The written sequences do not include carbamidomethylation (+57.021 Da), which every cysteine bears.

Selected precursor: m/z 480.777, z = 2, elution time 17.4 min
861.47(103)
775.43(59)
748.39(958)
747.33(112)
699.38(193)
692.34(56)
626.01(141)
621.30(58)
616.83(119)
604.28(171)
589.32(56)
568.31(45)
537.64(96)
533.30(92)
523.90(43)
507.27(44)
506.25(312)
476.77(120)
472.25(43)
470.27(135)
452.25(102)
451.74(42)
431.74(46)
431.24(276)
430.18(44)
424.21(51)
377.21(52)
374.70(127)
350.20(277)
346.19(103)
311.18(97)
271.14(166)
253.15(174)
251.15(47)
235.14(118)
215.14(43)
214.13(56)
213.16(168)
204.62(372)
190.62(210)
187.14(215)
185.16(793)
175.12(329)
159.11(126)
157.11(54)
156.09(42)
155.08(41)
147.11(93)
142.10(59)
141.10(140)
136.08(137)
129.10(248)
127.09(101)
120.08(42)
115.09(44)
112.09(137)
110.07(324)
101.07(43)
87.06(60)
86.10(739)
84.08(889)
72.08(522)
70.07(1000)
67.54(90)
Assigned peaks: {"175.12": "y1 +R", "377.21": "y3 +TT", "506.25": "y4 +E", "748.39": "y5 +K[GG]", "374.70": "y5++", "861.47": "y6 +I", "431.24": "y6++", "213.16": "b2 +VI", "157.11": "y1-H2O", "185.16": "a2", "72.08": "V immonium", "86.10": "L/I immonium", "112.09": "R-NH3 immonium"}
Candidate sequences: {"VIK[GG]ETTR": "very likely, 95%"}
Modifications: a diglycine remnant of ubiquitin on K3
Elemental formula: C40H73N13O14
Theoretical neutral mass: 959.5400 Da
Bonds covered: 5 of 6
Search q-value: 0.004
Organism: Mus musculus
Precursor neutral mass: 959.539 Da
Residues the ladder does not order: none

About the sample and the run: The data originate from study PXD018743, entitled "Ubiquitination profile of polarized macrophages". The sample originates from Mus musculus. Sample conditions: material: macrophages; treatment: vehicle (PBS); extract: K-ε-GG ubiquitin remnant peptide enrichment. The protease here was trypsin. Mass spectrometer: Q Exactive. Fragmentation method: HCD.